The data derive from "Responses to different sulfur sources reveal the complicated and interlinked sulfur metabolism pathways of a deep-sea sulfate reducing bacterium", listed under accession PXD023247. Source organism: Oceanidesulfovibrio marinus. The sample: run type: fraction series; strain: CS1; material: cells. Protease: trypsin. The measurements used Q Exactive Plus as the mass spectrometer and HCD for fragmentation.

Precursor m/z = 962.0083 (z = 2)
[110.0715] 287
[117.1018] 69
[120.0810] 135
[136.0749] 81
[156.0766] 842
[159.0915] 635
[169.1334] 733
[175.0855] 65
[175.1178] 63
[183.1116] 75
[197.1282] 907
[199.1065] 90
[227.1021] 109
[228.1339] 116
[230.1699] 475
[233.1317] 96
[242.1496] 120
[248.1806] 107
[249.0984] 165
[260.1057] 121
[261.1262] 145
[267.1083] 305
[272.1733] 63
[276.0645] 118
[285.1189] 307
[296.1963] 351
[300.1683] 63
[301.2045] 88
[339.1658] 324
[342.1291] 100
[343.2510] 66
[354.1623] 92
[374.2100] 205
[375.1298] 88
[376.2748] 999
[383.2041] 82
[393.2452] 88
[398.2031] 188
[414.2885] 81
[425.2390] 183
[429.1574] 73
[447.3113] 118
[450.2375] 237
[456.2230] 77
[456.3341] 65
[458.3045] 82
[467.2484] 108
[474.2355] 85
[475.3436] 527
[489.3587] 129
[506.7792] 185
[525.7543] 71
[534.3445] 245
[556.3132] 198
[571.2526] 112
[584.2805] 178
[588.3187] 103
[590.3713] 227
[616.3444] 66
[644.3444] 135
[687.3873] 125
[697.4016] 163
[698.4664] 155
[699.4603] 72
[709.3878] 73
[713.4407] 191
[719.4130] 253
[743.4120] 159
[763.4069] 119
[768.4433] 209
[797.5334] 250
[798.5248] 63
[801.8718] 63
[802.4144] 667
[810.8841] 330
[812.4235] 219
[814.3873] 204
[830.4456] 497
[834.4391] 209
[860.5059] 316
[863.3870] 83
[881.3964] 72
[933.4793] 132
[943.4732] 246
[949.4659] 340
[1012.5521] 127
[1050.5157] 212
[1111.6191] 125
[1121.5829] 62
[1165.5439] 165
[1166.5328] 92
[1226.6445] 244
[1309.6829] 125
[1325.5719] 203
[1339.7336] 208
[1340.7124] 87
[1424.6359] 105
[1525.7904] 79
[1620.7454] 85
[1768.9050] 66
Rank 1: [TMT6plex]-GTAEVDPIVDIWIEH (confidence 0.99)
Elemental formula: C85[13C]4H136N19[15N]O27
Error: +1.7 ppm
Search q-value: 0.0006
Measured neutral mass: 1922.002 Da
Specificity: one end was not made by the enzyme
Order taken from the database: G1-E4, P7-I8
Assigned peaks: 156.0766 is y1, 285.1189 is y2, 398.2031 is y3, 584.2805 is y4, 588.3187 is b4, 687.3873 is b5, 802.4144 is b6, 1012.5521 is b8, 1111.6191 is b9, 1226.6445 is b10, 1339.7336 is b11, 267.1083 is y2-H2O, 425.2390 is internal-VDPI, 110.0715 is imm. H, 159.0915 is imm. W, 230.1699 is whole tag